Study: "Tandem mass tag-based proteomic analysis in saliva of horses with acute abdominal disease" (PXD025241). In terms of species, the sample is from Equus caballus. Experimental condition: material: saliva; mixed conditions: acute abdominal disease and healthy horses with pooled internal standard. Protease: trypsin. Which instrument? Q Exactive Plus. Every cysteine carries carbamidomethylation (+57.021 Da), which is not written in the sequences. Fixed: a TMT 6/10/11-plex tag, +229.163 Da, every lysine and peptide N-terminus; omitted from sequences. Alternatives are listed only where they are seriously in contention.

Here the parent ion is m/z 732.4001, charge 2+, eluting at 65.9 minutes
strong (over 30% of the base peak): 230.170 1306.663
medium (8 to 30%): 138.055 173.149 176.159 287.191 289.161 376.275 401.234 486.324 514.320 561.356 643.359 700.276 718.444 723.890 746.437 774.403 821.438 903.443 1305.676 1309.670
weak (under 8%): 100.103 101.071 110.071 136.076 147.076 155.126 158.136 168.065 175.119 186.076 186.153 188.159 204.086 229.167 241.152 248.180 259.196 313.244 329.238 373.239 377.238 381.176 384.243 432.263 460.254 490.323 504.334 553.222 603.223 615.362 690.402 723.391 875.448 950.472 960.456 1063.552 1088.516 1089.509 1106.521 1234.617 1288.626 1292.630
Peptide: GNLEMEGQK
Posterior probability: 99%
PTMs: only the fixed ones
Chemical formula: C56[13C]8H108N14[15N]2O20S
Share of listed intensity explained: 51%
Bonds covered: 8 of 8
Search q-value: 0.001
Species: Equus caballus
Explained peaks: whole tag at 230.170 | y(1) at 376.275 | b(4) at 643.359 | y(3) at 561.356 | b(2) at 401.234 | b(1) at 287.191 | y(5) at 821.438 | b(6) at 903.443 | precursor-NH3(2+) at 723.890 | b(3) at 514.320 | a(3) at 486.324 | b(5) at 774.403 | precursor-H2O(2+) at 723.391 | y(4) at 690.402 | a(2) at 373.239 | a(4) at 615.362 | y(6) at 950.472 | b(7) at 960.456 | y(2) at 504.334 | b(8) at 1088.516 | a(1) at 259.196 | a(6) at 875.448 | imm(Q) at 101.071 | y(7) at 1063.552